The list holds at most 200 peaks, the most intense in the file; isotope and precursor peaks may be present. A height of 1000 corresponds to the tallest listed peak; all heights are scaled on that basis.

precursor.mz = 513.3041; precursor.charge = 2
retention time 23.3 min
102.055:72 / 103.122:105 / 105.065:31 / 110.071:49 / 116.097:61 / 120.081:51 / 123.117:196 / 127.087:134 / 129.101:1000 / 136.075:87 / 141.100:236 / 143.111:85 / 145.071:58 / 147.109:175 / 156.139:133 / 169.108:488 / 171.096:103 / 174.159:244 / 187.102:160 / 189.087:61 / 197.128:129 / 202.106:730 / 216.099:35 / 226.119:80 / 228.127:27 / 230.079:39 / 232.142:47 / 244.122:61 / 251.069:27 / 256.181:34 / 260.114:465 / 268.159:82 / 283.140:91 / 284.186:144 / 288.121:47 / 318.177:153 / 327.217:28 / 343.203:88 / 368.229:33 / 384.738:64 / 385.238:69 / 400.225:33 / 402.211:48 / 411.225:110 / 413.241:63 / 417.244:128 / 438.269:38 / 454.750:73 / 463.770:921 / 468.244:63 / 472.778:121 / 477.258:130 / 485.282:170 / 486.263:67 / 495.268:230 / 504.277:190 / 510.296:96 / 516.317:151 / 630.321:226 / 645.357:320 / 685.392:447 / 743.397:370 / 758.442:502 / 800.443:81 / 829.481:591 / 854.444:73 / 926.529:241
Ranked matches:
1. VPAIEVVGNK, probability 99%
Mass error: +1.9 ppm
Share of listed intensity explained: 39%
Bond coverage: 7 of 9
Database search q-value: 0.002
Species: Saccharomyces cerevisiae
Precursor neutral mass: 1024.594 Da
Order not fixed by the main ion series: G8-K10
Peak assignments: y3 318.177 | y4 417.244 | y5 516.317 | y6 645.357 | y7 758.442 | y8 829.481 | y9 926.529 | y9++ 463.770 | b2 197.128 | b5 510.296 | y1-H2O 129.101 | y4-NH3 400.225 | internal PAIE 411.225 | internal AIEV 413.241 | imm(E) 102.055

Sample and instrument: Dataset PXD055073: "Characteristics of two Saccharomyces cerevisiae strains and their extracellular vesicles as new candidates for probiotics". organism=Saccharomyces cerevisiae. Sample conditions: material: extracellular vesicles. The digest was prepared with trypsin. MS used: Q Exactive.